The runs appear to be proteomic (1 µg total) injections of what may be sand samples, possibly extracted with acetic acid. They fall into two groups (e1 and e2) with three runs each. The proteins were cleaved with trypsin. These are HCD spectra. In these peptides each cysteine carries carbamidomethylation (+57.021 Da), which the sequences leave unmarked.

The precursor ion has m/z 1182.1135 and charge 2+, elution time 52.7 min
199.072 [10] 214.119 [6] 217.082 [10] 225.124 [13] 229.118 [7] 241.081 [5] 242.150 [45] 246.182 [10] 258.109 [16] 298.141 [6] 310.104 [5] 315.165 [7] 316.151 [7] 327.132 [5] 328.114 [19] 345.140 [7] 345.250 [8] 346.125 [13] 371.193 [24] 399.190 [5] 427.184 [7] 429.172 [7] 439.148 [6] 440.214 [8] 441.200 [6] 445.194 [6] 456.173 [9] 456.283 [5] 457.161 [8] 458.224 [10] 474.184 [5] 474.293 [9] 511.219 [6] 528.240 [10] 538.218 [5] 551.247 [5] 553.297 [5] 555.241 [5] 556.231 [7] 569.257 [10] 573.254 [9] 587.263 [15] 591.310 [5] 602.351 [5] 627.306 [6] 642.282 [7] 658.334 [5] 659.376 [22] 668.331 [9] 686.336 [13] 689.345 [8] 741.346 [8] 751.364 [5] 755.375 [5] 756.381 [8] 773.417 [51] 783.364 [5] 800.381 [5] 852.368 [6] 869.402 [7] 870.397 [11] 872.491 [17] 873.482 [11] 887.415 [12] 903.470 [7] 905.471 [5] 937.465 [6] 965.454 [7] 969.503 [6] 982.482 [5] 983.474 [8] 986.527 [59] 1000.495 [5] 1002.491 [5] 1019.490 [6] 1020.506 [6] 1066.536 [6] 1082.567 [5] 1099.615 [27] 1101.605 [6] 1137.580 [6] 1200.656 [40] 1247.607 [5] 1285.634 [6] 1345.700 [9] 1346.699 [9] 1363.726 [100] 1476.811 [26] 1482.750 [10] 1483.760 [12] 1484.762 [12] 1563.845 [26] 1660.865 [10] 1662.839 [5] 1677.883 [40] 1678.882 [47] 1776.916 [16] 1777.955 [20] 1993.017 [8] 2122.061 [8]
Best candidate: LQESEVNSIYTLNVNGQEVVK [0.99]
Modified residues: none | Molecular formula: C102H167N27O37 | Monoisotopic mass: 2362.2016 Da | Mass error: +4.6 ppm | Matched intensity: 73%
Explained peaks: 199.072 [int(ES-H2O)], 214.119 [int(VN)], 217.082 [int(ES)], 225.124 [b2-NH3], 229.118 [int(EV)], 242.150 [b2], 246.182 [y2], 258.109 [int(QE)], 298.141 [int(SEV-H2O)], 315.165 [int(NSI)], 316.151 [int(SEV)], 327.132 [int(QES-H2O)], 328.114 [int(ESE-H2O)], 345.140 [int(QES)], 345.250 [y3], 346.125 [int(ESE)], 371.193 [b3], 429.172 [int(NGQE)], 440.214 [b4-H2O], 441.200 [b4-NH3], 445.194 [int(ESEV)], 456.283 [y4-H2O], 458.224 [b4], 474.184 [int(QESE)], 474.293 [y4], 569.257 [b5-H2O], 587.263 [b5], 602.351 [y5], 659.376 [y6], 668.331 [b6-H2O], 686.336 [b6], 756.381 [y7-NH3], 773.417 [y7], 800.381 [b7], 869.402 [b8-H2O], 872.491 [y8], 887.415 [b8], 969.503 [y9-NH3], 982.482 [b9-H2O], 983.474 [b9-NH3], 986.527 [y9], 1000.495 [b9], 1099.615 [y10], 1200.656 [y11], 1345.700 [y12-H2O], 1346.699 [y12-NH3], 1363.726 [y12], 1476.811 [y13], 1563.845 [y14], 1660.865 [y15-NH3], 1677.883 [y15], 1678.882 [y15 M+1], 1993.017 [y18], 2122.061 [y19]